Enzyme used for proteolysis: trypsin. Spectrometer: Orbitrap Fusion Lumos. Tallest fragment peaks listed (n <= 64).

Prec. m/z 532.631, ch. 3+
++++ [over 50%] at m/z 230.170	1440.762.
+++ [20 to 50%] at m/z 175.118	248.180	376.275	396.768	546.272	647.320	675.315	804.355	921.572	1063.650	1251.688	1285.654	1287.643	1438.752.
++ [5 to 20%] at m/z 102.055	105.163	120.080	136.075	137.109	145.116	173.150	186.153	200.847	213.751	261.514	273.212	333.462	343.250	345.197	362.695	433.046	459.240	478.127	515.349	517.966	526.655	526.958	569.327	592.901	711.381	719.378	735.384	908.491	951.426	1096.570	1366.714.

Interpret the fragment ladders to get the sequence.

Given a precursor m/z of 532.631 and a charge of 3+, the neutral mass equals 1594.871 Da.

y ions, from the C-terminus, starting at water plus a proton (19.018):
y1 175.118: +156.100 = R
y 921.572: +746.454 = an unresolved gap
y 1251.688: +330.116 = an unresolved gap
Intact peptide (MH+) less the final y ion: 344.19 = D with the terminal +229.16

b ions read from the N-terminal end; the starting point is a proton (1.007):
b1 345.197: +344.190 = D with the terminal +229.16
b2 459.240: +114.043 = N
b3 546.272: +87.032 = S
b4 675.315: +129.043 = E
b5 804.355: +129.040 = E
b6 951.426: +147.071 = F
Taking water and the last b ion from MH+ leaves 626.44 = an unresolved gap

From b 951.426, y 175.118 and the neutral mass: 470.34 = a gap that fits K(+229.16) + L/I (order open)

What the steps support is (tmt)-DNSEEF[470.34]R; they leave the rest open.

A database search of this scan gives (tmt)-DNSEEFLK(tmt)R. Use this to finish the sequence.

LK(tmt) weighs 470.342, for the gap of 470.34.
The whole peptide comes to 1594.872 Da, against 1594.871 measured.

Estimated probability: 99%
Fragment matches:
102.06  immonium E
120.08  immonium F
175.12  y1
230.17  cleaved tag
345.20  b1
396.77  y4^2
459.24  b2
515.35  y2-NH3
526.96  parent-NH3^3
546.27  b3
569.33  y7^2
647.32  a4
675.32  b4
711.38  b8^2
804.36  b5
921.57  y5
951.43  b6
1251.69  y8